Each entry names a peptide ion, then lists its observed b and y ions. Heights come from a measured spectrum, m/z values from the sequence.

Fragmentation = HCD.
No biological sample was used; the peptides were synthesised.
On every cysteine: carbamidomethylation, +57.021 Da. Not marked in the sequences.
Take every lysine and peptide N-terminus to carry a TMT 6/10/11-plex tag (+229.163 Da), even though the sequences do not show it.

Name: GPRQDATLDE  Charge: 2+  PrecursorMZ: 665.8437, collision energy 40
148.060/80 = y1,
263.087/150 = y2,
287.192/80 = b1,
392.219/999 = b5^2,
427.738/160 = b6^2,
478.262/280 = b7^2,
534.804/150 = b8^2,
540.346/50 = b3,
592.317/639 = b9^2,
783.431/110 = b5,
854.468/40 = b6,
955.516/80 = b7,
1044.496/50 = y9,
1183.627/20 = b9

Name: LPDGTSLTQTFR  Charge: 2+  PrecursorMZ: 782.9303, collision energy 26
175.119/80 = y1,
322.187/20 = y2,
343.254/939 = b1,
423.235/20 = y3,
555.334/420 = b3,
611.807/100 = y11^2,
652.341/20 = y5,
765.425/30 = y6,
800.435/20 = b6,
852.457/20 = y7,
913.519/40 = b7,
953.505/10 = y8,
1010.527/480 = y9,
1014.567/30 = b8,
1125.553/30 = y10,
1142.625/30 = b9,
1222.606/999 = y11,
1243.673/30 = b10,
1390.742/40 = b11

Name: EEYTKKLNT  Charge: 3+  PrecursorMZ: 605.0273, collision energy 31
359.213/857 = b1,
488.255/999 = b2,
531.358/357 = y5^2,
555.316/428 = b5^2,
581.882/500 = y6^2,
651.319/214 = b3,
663.413/999 = y7^2,
704.450/214 = y4,
727.935/857 = y8^2,
733.945/143 = b6^2,
790.487/71 = b7^2

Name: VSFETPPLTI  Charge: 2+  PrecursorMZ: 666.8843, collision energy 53
132.102/160 = y1,
233.150/170 = y2,
329.239/739 = b1,
416.271/999 = b2,
443.286/20 = y4,
540.339/20 = y5,
563.339/539 = b3,
692.382/669 = b4,
793.429/130 = b5

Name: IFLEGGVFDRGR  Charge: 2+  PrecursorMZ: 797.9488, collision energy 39
175.119/260 = y1,
232.140/470 = y2,
343.254/999 = b1,
388.242/589 = y3,
490.323/539 = b2,
603.407/320 = b3,
626.825/70 = y11^2,
682.382/100 = b10^2,
710.893/240 = b11^2,
732.449/290 = b4,
846.492/220 = b6,
863.448/120 = y8,
945.561/110 = b7,
992.491/50 = y9,
1092.629/70 = b8,
1207.656/210 = b9,
1420.779/80 = b11

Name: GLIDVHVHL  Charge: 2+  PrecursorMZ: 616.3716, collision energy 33
132.102/40 = y1,
269.161/999 = y2,
287.192/20 = b1,
368.229/150 = y3,
400.276/40 = b2,
432.761/589 = b6^2,
482.295/210 = b7^2,
505.288/30 = y4,
513.360/30 = b3,
550.824/729 = b8^2,
604.357/120 = y5,
628.387/559 = b4,
727.455/380 = b5,
864.514/490 = b6,
963.582/330 = b7,
1100.641/10 = b8

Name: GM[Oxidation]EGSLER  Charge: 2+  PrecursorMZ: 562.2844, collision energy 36
175.119/999 = y1,
561.299/400 = y5,
690.342/200 = y6,
707.323/200 = b5